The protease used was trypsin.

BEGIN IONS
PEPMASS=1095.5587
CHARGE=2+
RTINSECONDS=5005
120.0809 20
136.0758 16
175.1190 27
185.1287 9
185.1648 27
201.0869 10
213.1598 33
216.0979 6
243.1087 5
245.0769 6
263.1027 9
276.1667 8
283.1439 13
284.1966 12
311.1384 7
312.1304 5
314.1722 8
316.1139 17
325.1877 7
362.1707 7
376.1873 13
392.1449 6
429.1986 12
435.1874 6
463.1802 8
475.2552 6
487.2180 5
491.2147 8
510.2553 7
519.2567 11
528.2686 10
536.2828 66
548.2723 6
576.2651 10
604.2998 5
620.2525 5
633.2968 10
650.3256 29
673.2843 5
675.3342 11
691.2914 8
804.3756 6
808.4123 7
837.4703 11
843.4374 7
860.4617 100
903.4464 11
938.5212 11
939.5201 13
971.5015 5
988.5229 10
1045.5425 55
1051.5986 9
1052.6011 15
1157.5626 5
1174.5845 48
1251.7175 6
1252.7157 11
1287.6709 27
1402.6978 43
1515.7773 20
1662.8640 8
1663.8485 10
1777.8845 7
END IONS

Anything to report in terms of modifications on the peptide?
No modifications to list.

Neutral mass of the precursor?
2189.103 Da [(m/z − 1.00728) × 2].

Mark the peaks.
y1 +R = 175.1190; y2 +T = 276.1667; y4 +PY = 536.2828; y5 +N = 650.3256; y7 +PI = 860.4617; y8 +Q = 988.5229; y9 +G = 1045.5425; y10 +E = 1174.5845; y11 +I = 1287.6709; y12 +D = 1402.6978; y13 +L = 1515.7773; y15 +DF = 1777.8845; b2 +VL = 213.1598; b3 +A = 284.1966; b5 +ED = 528.2686; b6 +F = 675.3342; b8 +LD = 903.4464; y4-NH3 = 519.2567; y5-NH3 = 633.2968; y7-NH3 = 843.4374; y8-NH3 = 971.5015; y10-NH3 = 1157.5626; b5-H2O = 510.2553; a2 = 185.1648; int. LA = 185.1287; int. AE = 201.0869; int. ED = 245.0769; int. DF = 263.1027; int. LAE = 314.1722; int. AED = 316.1139; int. PIN = 325.1877; int. PYT = 362.1707; int. DFL = 376.1873; int. EDF = 392.1449; int. LAED = 429.1986; int. AEDF = 463.1802; int. DFLD = 491.2147; immonium F = 120.0809; immonium Y = 136.0758

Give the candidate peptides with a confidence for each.
VLAEDFLDIEGQPINPYTR
Certainty: 99%